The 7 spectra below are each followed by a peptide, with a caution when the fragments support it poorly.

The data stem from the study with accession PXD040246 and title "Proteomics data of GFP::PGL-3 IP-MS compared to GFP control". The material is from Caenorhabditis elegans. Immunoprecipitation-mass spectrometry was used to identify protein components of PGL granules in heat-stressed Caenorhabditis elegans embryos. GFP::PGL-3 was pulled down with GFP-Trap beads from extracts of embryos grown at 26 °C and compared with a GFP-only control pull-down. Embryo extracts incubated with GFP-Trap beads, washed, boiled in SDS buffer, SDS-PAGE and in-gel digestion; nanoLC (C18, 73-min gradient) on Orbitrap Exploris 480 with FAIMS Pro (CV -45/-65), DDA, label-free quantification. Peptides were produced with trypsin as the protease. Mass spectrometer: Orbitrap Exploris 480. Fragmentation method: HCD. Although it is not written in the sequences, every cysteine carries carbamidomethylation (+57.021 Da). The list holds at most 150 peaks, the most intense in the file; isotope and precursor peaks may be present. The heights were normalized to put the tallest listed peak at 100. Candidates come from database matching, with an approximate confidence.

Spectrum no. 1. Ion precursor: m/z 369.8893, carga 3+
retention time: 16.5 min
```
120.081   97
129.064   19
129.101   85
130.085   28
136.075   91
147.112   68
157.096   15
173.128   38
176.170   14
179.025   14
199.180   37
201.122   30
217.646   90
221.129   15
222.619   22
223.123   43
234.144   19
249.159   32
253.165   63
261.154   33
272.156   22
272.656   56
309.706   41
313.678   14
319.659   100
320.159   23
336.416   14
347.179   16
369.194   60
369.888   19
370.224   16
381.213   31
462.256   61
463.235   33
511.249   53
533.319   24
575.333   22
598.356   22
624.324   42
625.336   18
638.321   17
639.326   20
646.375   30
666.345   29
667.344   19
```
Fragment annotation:
| m/z | ion |
|---|---|
| 147.11 | y1 +K |
| 234.14 | y2 +S |
| 462.26 | y4 +DL |
| 575.33 | y5 +I |
| 646.38 | y6 +A |
| 533.32 | b5 |
| 381.21 | b7 2+ +ID |
| 129.10 | y1-H2O |
| 130.09 | y1-NH3 |
| 369.89 | p 3+ |
| 370.22 | p 3+ M+1 |
Ranking: {"HKPVAIDLSK": 0.95}
Residues whose order the peaks leave open: H1-V4

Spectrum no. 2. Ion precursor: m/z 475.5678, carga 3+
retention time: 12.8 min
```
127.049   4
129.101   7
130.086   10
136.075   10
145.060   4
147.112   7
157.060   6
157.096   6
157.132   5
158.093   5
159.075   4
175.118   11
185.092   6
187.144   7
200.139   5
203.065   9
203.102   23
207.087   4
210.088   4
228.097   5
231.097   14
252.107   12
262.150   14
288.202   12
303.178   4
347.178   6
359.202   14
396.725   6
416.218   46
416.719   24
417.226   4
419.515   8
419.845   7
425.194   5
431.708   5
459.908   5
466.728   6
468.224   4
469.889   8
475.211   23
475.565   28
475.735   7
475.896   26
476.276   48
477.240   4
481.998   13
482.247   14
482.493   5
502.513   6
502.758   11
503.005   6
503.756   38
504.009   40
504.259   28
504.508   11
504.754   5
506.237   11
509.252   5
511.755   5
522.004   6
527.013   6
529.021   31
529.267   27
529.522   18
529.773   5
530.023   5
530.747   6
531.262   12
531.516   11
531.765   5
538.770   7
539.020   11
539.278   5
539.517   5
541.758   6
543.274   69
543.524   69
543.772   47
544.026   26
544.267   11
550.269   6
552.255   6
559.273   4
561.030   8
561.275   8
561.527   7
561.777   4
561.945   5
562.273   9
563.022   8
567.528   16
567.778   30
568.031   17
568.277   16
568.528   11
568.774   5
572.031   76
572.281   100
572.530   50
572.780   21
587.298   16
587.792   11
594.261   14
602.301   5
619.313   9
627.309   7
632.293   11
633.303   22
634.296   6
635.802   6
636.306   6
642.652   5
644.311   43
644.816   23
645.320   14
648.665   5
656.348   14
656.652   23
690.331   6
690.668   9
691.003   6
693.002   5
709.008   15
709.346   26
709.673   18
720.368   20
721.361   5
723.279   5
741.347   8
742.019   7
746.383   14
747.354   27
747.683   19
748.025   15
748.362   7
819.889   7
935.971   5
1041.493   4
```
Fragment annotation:
| m/z | ion |
|---|---|
| 175.12 | y1 +R |
| 288.20 | y2 +L |
| 416.22 | y6 2+ |
| 530.75 | y8 2+ +ND |
| 587.30 | y9 2+ +I |
| 644.31 | y10 2+ +N |
| 252.11 | b2 +HN |
| 594.26 | b5 +IND |
| 158.09 | y1-NH3 |
| 529.27 | y4-NH3 |
| 635.80 | y10-NH3 2+ |
| 347.18 | b3-H2O |
| 469.89 | p-NH3 3+ |
| 475.57 | p 3+ |
| 416.72 | y6 2+ M+1 |
| 475.90 | p 3+ M+1 |
| 636.31 | y10-NH3 2+ M+1 |
| 644.82 | y10 2+ M+1 |
| 645.32 | y10 2+ M+2 |
Ranking: {"HNINDEREELR": 0.80, "none of these": 0.20}

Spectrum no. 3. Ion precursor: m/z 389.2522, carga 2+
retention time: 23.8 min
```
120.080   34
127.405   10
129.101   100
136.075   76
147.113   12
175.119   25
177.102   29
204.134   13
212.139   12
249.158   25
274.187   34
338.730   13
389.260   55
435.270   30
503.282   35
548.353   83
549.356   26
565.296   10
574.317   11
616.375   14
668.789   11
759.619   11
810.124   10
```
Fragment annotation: no assignments
Ranking: unknown

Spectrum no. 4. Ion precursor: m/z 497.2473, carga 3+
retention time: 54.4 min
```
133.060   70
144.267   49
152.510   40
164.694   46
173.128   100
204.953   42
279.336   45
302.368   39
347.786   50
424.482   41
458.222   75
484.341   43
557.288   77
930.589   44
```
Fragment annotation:
| m/z | ion |
|---|---|
| 133.06 | y1 +N |
| 458.22 | b4 |
| 557.29 | b5 +V |
| 173.13 | a2 |
Ranking: {"SLEQVVLNLCNSN": 0.70, "none of these": 0.30}

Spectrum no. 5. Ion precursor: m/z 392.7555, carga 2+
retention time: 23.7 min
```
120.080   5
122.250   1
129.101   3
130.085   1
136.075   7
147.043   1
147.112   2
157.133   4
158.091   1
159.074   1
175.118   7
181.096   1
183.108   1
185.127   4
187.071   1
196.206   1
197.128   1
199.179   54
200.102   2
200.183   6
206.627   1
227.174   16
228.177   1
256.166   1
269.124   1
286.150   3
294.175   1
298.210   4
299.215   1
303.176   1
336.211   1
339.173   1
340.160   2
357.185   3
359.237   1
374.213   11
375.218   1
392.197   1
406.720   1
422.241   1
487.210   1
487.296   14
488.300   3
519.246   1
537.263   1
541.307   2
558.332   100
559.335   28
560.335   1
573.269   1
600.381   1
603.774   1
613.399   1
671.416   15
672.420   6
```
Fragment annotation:
| m/z | ion |
|---|---|
| 175.12 | y1 +R |
| 303.18 | y2 +Q |
| 374.21 | y3 +A |
| 487.30 | y4 +I |
| 558.33 | y5 +A |
| 671.42 | y6 +I |
| 336.21 | y6 2+ |
| 227.17 | b2 +II |
| 298.21 | b3 +A |
| 158.09 | y1-NH3 |
| 286.15 | y2-NH3 |
| 357.19 | y3-NH3 |
| 541.31 | y5-NH3 |
| 199.18 | a2 |
| 157.13 | internal-IA-CO |
| 185.13 | internal-IA |
| 200.10 | internal-AQ |
| 256.17 | internal-AIA |
| 200.18 | a2 M+1 |
| 228.18 | b2 M+1 |
| 299.22 | b3 M+1 |
| 375.22 | y3 M+1 |
| 488.30 | y4 M+1 |
| 559.34 | y5 M+1 |
| 560.34 | y5 M+2 |
| 672.42 | y6 M+1 |
Ranking: {"IIAIAQR": 0.95}
Residues whose order the peaks leave open: none

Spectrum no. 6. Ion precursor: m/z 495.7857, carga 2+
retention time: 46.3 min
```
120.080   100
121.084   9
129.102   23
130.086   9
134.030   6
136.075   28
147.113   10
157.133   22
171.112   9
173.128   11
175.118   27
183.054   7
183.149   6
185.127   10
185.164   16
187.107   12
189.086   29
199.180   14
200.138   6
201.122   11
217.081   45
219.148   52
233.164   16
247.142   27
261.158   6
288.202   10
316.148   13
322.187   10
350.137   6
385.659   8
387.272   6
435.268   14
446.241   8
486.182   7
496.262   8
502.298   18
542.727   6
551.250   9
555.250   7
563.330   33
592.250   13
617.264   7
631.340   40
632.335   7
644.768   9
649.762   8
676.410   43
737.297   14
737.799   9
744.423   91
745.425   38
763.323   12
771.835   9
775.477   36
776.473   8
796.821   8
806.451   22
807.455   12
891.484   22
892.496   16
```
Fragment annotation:
| m/z | ion |
|---|---|
| 147.11 | y1 +K |
| 502.30 | y4 +NLQ |
| 631.34 | y5 +E |
| 744.42 | y6 +L |
| 891.48 | y7 +F |
| 247.14 | b2 +VF |
| 129.10 | y1-H2O |
| 130.09 | y1-NH3 |
| 219.15 | a2 |
| 120.08 | immonium F |
| 121.08 | immonium F M+1 |
| 745.43 | y6 M+1 |
Ranking: {"VFLENLQK": 0.90}
Residues whose order the peaks leave open: N5-Q7

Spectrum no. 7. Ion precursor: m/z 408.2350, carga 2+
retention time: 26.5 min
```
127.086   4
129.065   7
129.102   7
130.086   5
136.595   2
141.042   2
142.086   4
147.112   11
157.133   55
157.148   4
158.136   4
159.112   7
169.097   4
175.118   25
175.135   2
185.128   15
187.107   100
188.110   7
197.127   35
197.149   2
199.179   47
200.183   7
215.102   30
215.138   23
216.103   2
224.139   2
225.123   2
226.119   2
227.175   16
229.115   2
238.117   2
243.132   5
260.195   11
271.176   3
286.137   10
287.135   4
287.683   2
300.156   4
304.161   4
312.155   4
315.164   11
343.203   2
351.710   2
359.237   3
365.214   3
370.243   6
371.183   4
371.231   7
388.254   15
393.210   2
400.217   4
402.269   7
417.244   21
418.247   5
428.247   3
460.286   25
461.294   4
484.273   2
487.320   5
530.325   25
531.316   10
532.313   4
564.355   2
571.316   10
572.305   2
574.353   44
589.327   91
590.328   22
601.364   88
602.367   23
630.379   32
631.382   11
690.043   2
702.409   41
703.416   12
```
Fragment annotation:
| m/z | ion |
|---|---|
| 175.12 | y1 +R |
| 304.16 | y2 +E |
| 417.24 | y3 +I |
| 530.33 | y4 +I |
| 601.36 | y5 +A |
| 215.10 | b2 +DV |
| 286.14 | b3 +A |
| 287.14 | y2-NH3 |
| 400.22 | y3-NH3 |
| 187.11 | a2 |
| 188.11 | a2 M+1 |
| 216.10 | b2 M+1 |
| 418.25 | y3 M+1 |
| 602.37 | y5 M+1 |
Ranking: {"DVAIIER": 0.80, "none of these": 0.20}